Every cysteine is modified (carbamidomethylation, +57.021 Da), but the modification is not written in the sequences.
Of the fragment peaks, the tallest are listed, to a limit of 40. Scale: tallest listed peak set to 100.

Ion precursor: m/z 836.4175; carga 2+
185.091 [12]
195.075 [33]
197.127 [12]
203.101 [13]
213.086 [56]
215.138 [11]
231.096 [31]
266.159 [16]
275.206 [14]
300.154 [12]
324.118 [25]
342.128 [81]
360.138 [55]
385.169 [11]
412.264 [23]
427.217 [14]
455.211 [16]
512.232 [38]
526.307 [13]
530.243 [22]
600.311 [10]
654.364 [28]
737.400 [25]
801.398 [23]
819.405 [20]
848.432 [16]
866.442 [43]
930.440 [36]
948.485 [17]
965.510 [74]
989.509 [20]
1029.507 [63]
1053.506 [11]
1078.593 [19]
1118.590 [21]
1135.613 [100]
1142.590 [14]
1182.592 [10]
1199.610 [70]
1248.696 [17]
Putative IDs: {"ETEIGIVEM[+15.9949]GANHKK": "very high, 99%"}
Mods: oxidation on M9
Formula: C70H118N20O25S
Share of listed intensity explained: 81%
Backbone bonds with an ion: 11 of 14
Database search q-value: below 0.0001
Organism: Flavobacterium johnsoniae
Measured neutral mass: 1670.820 Da
Identified fragments: 275.206 is y(2); 412.264 is y(3); 526.307 is y(4); 654.364 is y(6); 801.398 is y(7); 930.440 is y(8); 1029.507 is y(9); 1142.590 is y(10); 1199.610 is y(11); 600.311 is y(11)^2; 231.096 is b(2); 360.138 is b(3); 530.243 is b(5); 737.400 is y(7)-64; 866.442 is y(8)-64; 965.510 is y(9)-64; 1078.593 is y(10)-64; 1135.613 is y(11)-64; 1182.592 is y(11)-17; 1248.696 is y(12)-64; 213.086 is b(2)-18; 342.128 is b(3)-18; 455.211 is b(4)-18; 512.232 is b(5)-18; 203.101 is a(2); 266.159 is int. HK; 300.154 is int. EIG

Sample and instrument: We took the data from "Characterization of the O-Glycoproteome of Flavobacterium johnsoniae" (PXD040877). The sample comes from Flavobacterium johnsoniae UW101. Proteins were subjected to digestion with trypsin. Acquisition was done on Orbitrap Fusion Lumos.